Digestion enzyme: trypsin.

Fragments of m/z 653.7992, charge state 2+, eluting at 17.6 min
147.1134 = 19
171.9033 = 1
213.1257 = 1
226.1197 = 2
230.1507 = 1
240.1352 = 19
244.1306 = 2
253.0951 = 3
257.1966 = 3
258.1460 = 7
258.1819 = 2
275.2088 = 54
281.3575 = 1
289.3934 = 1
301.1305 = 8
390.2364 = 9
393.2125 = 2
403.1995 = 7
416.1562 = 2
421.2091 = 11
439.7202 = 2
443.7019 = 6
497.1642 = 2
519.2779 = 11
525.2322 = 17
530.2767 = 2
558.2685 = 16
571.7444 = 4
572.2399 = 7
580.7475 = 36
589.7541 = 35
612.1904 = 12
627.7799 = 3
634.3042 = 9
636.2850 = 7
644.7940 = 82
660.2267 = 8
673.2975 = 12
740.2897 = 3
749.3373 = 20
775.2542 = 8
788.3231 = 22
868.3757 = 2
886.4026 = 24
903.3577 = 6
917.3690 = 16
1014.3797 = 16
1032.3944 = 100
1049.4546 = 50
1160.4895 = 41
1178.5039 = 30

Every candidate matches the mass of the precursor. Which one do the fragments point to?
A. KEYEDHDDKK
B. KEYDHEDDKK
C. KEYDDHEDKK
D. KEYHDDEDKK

Result: D, KEYHDDEDKK. Matched b and y fragment ions: 15 for A, 17 for B, 17 for C and 21 for D.

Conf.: 99%
Identified fragments: y1 (147.1134) | a2 (230.1507) | b2-H2O (240.1352) | internal DK (244.1306) | internal HD (253.0951) | y2-H2O (257.1966) | b2 (258.1460) | y2-NH3 (258.1819) | y2 (275.2088) | internal YH (301.1305) | y3 (390.2364) | a3 (393.2125) | b3-H2O (403.1995) | internal YHD (416.1562) | b3 (421.2091) | y7^2 (443.7019) | internal HDDE (497.1642) | y4 (519.2779) | y8^2 (525.2322) | a4 (530.2767) | b4 (558.2685) | b9-H2O^2 (571.7444) | b9-NH3^2 (572.2399) | b9^2 (580.7475) | y9^2 (589.7541) | y5 (634.3042) | prec-H2O^2 (644.7940) | b5 (673.2975) | y6 (749.3373) | b6 (788.3231) | y7-H2O (868.3757) | y7 (886.4026) | b7 (917.3690) | b8-H2O (1014.3797) | b8 (1032.3944) | y8 (1049.4546) | b9 (1160.4895) | y9 (1178.5039)